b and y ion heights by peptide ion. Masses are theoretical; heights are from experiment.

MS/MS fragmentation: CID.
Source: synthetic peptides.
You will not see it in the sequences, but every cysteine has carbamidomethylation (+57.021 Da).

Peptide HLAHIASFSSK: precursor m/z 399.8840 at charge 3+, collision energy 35
(126.079,1) (b(2) 2+) | (147.113,28) (y(1)) | (161.092,1) (y(3) 2+) | (230.127,209) (b(4) 2+) | (234.145,29) (y(2)) | (251.150,92) (b(2))
(278.142,5) (y(5) 2+) | (286.669,437) (b(5) 2+) | (313.661,10) (y(6) 2+) | (321.177,48) (y(3)) | (322.187,462) (b(3)) | (365.703,119) (b(7) 2+)
(370.203,116) (y(7) 2+) | (439.238,79) (b(8) 2+) | (459.246,999) (b(4)) | (468.245,93) (y(4)) | (474.251,176) (y(9) 2+) | (482.754,67) (b(9) 2+)
(526.270,19) (b(10) 2+) | (555.277,536) (y(5)) | (572.330,32) (b(5)) | (626.314,692) (y(6)) | (643.367,27) (b(6)) | (730.399,9) (b(7))
(739.398,88) (y(7)) | (876.457,2) (y(8)) | (877.468,5) (b(8)) | (947.495,1) (y(9)) | (964.500,1) (b(9))

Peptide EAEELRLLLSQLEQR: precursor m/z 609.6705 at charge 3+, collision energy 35
(175.119,35) (y(1)) | (201.087,27) (b(2)) | (273.156,36) (y(4) 2+) | (303.178,256) (y(2)) | (330.130,31) (b(3)) | (337.185,70) (y(5) 2+)
(364.682,7) (b(6) 2+) | (380.701,354) (y(6) 2+) | (421.224,20) (b(7) 2+) | (432.220,999) (y(3)) | (437.243,318) (y(7) 2+) | (459.172,35) (b(4))
(477.766,323) (b(8) 2+) | (493.785,57) (y(8) 2+) | (534.308,447) (b(9) 2+) | (545.304,916) (y(4)) | (550.327,34) (y(9) 2+) | (572.256,26) (b(5))
(577.824,125) (b(10) 2+) | (628.378,109) (y(10) 2+) | (641.854,278) (b(11) 2+) | (673.363,322) (y(5)) | (684.920,198) (y(11) 2+) | (698.396,422) (b(12) 2+)
(728.357,17) (b(6)) | (749.441,157) (y(12) 2+) | (760.395,811) (y(6)) | (762.917,131) (b(13) 2+) | (813.962,317) (y(13) 2+) | (826.946,203) (b(14) 2+)
(841.441,83) (b(7)) | (849.481,47) (y(14) 2+) | (873.479,659) (y(7)) | (954.525,121) (b(8)) | (986.563,18) (y(8)) | (1067.609,93) (b(9))
(1154.642,22) (b(10)) | (1282.700,8) (b(11))

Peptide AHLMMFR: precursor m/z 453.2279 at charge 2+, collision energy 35
(175.119,102) (y(1)) | (209.103,519) (b(2)) | (227.118,53) (b(4) 2+) | (322.187,382) (y(2)) | (349.180,20) (y(5) 2+) | (366.172,11) (b(6) 2+)
(417.709,335) (y(6) 2+) | (453.228,5) (y(3)) | (584.268,437) (y(4)) | (697.352,999) (y(5)) | (731.337,55) (b(6)) | (834.411,5) (y(6))

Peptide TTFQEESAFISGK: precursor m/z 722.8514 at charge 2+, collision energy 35
(203.103,2) (b(2)) | (204.134,8) (y(2)) | (291.166,244) (y(3)) | (350.171,15) (b(3)) | (355.198,1) (y(7) 2+) | (404.250,128) (y(4))
(478.230,57) (b(4)) | (484.240,1) (y(9) 2+) | (548.269,31) (y(10) 2+) | (551.319,171) (y(5)) | (607.272,80) (b(5)) | (622.356,999) (y(6))
(672.328,34) (y(12) 2+) | (709.388,201) (y(7)) | (736.315,33) (b(6)) | (823.347,27) (b(7)) | (838.430,252) (y(8)) | (894.384,57) (b(8))
(967.473,378) (y(9)) | (1041.452,83) (b(9)) | (1095.532,184) (y(10)) | (1154.536,173) (b(10)) | (1241.568,43) (b(11)) | (1242.600,162) (y(11))
(1298.590,9) (b(12)) | (1343.648,1) (y(12))

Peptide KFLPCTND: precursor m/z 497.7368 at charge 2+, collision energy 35
(248.088,15) (y(2)) | (276.171,30) (b(2)) | (349.135,27) (y(3)) | (374.197,4) (b(6) 2+) | (389.255,757) (b(3)) | (431.218,27) (b(7) 2+)
(486.307,41) (b(4)) | (509.166,13) (y(4)) | (606.219,999) (y(5)) | (646.338,65) (b(5)) | (719.303,41) (y(6)) | (747.386,37) (b(6))
(861.429,38) (b(7)) | (866.371,3) (y(7))

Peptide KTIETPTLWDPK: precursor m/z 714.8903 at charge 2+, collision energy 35
(230.150,11) (b(2)) | (244.166,371) (y(2)) | (343.234,11) (b(3)) | (359.193,25) (y(3)) | (380.205,1) (y(6) 2+) | (386.216,2) (b(7) 2+)
(428.732,6) (y(7) 2+) | (442.758,4) (b(8) 2+) | (472.277,26) (b(4)) | (535.798,5) (b(9) 2+) | (545.272,28) (y(4)) | (573.324,66) (b(5))
(593.311,3) (b(10) 2+) | (600.319,12) (y(10) 2+) | (641.838,17) (b(11) 2+) | (650.843,16) (y(11) 2+) | (658.356,30) (y(5)) | (670.377,17) (b(6))
(759.404,11) (y(6)) | (771.425,10) (b(7)) | (856.456,189) (y(7)) | (884.509,34) (b(8)) | (957.504,149) (y(8)) | (1070.588,58) (b(9))
(1086.547,83) (y(9)) | (1185.615,999) (b(10)) | (1199.631,97) (y(10)) | (1282.668,33) (b(11)) | (1300.678,148) (y(11))

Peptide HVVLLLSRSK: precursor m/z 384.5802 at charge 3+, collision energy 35
(119.071,6) (b(2) 2+) | (147.113,110) (y(1)) | (225.147,36) (b(4) 2+) | (234.145,39) (y(2)) | (237.135,213) (b(2)) | (239.143,74) (y(4) 2+)
(281.689,41) (b(5) 2+) | (295.685,449) (y(5) 2+) | (336.203,167) (b(3)) | (338.231,49) (b(6) 2+) | (352.227,233) (y(6) 2+) | (381.747,6) (b(7) 2+)
(390.246,97) (y(3)) | (408.769,32) (y(7) 2+) | (449.287,793) (b(4)) | (458.303,498) (y(8) 2+) | (477.278,999) (y(4)) | (503.314,253) (b(9) 2+)
(507.837,461) (y(9) 2+) | (562.371,703) (b(5)) | (590.362,595) (y(5)) | (675.455,30) (b(6)) | (703.446,80) (y(6)) | (762.487,6) (b(7))
(816.530,5) (y(7))

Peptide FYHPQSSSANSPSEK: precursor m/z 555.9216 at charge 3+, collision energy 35
(230.624,14) (y(4) 2+) | (273.129,17) (b(4) 2+) | (274.140,28) (y(5) 2+) | (276.155,8) (y(2)) | (311.139,23) (b(2)) | (331.161,70) (y(6) 2+)
(337.158,33) (b(5) 2+) | (363.187,39) (y(3)) | (366.680,87) (y(7) 2+) | (380.674,48) (b(6) 2+) | (410.196,149) (y(8) 2+) | (424.190,246) (b(7) 2+)
(448.198,125) (b(3)) | (453.712,98) (y(9) 2+) | (460.240,387) (y(4)) | (467.706,265) (b(8) 2+) | (497.228,44) (y(10) 2+) | (503.225,701) (b(9) 2+)
(547.272,450) (y(5)) | (560.246,7) (b(10) 2+) | (561.257,6) (y(11) 2+) | (603.762,302) (b(11) 2+) | (609.784,130) (y(12) 2+) | (652.289,16) (b(12) 2+)
(661.315,999) (y(6)) | (673.309,86) (b(5)) | (678.313,57) (y(13) 2+) | (732.352,250) (y(7)) | (759.845,27) (y(14) 2+) | (760.326,162) (b(14) 2+)
(760.341,162) (b(6)) | (819.384,250) (y(8)) | (847.373,152) (b(7)) | (906.416,36) (y(9)) | (934.405,142) (b(8)) | (993.448,12) (y(10))
(1005.442,104) (b(9)) | (1119.485,31) (b(10)) | (1121.507,1) (y(11)) | (1206.517,5) (b(11)) | (1355.619,1) (y(13))

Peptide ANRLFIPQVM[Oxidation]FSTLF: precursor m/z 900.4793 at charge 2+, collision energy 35
(279.170,4) (y(2)) | (342.188,14) (b(3)) | (380.218,4) (y(3)) | (406.742,4) (b(7) 2+) | (455.272,13) (b(4)) | (467.250,5) (y(4))
(520.306,1) (b(9) 2+) | (602.341,87) (b(5)) | (614.318,8) (y(5)) | (667.358,31) (b(11) 2+) | (710.874,6) (b(12) 2+) | (715.425,999) (b(6))
(761.354,89) (y(6)) | (761.398,89) (b(13) 2+) | (807.939,55) (y(13) 2+) | (812.478,15) (b(7)) | (817.940,338) (b(14) 2+) | (860.422,57) (y(7))
(940.536,52) (b(8)) | (988.481,7) (y(8)) | (1039.605,50) (b(9)) | (1085.534,901) (y(9)) | (1186.640,37) (b(10)) | (1198.618,88) (y(10))
(1333.708,50) (b(11)) | (1345.686,12) (y(11)) | (1420.741,14) (b(12)) | (1458.770,7) (y(12)) | (1521.788,6) (b(13))

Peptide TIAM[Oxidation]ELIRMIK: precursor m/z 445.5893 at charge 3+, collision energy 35
(147.113,3) (y(1)) | (215.139,63) (b(2)) | (260.197,7) (y(2)) | (274.173,1) (y(4) 2+) | (286.176,3) (b(3)) | (525.296,20) (y(8) 2+)
(547.338,1) (y(4)) | (560.815,999) (y(9) 2+) | (594.828,1) (b(10) 2+) | (617.357,18) (y(10) 2+) | (660.423,1) (y(5)) | (675.338,1) (b(6))
(773.507,1) (y(6)) | (788.422,1) (b(7)) | (902.549,1) (y(7)) | (1075.564,1) (b(9))